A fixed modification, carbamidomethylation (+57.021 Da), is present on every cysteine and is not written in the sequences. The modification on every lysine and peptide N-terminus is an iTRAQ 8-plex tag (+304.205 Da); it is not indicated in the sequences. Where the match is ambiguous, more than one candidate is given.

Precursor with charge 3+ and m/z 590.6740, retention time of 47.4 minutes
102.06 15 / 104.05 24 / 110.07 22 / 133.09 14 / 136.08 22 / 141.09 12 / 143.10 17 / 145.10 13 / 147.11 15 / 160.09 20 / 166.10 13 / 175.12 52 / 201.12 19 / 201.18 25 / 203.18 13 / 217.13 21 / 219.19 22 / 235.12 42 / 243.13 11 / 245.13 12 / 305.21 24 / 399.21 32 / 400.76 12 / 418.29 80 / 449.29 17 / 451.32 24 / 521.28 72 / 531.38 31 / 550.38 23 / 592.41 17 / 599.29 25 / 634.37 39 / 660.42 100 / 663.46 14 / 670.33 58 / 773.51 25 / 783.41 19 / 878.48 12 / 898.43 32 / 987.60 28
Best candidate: ILELVDIAAESHR
Confidence: confident
Other possibilities: none
Modified residues: only the fixed ones; Precursor mass error: +0.7 ppm; Explained intensity: 51%; Backbone bonds with an ion: 10 of 12; Species: Microcystis aeruginosa
Ion assignments: 175.12 (y1); 399.21 (y3); 599.29 (y5); 670.33 (y6); 783.41 (y7); 898.43 (y8); 418.29 (b1); 531.38 (b2); 660.42 (b3); 773.51 (b4); 987.60 (b6); 243.13 (int. LE); 102.06 (immonium E); 110.07 (immonium H); 305.21 (cleaved tag)

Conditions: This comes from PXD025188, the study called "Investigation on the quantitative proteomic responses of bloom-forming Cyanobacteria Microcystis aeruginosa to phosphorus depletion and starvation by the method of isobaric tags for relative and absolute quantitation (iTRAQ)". The sample was obtained from Microcystis aeruginosa. The sample: strain: FACHB-905; material: cells; medium: BG-11 with varied phosphorus; time: 7 days; mixed conditions: phosphorus 5.4 mg/L (2 replicates), 0.054 mg/L (3 replicates), 0 mg/L (3 replicates); fraction: SCX fraction 10. Digest: trypsin. For these measurements the instrument was Q Exactive HF and fragmentation was done by HCD.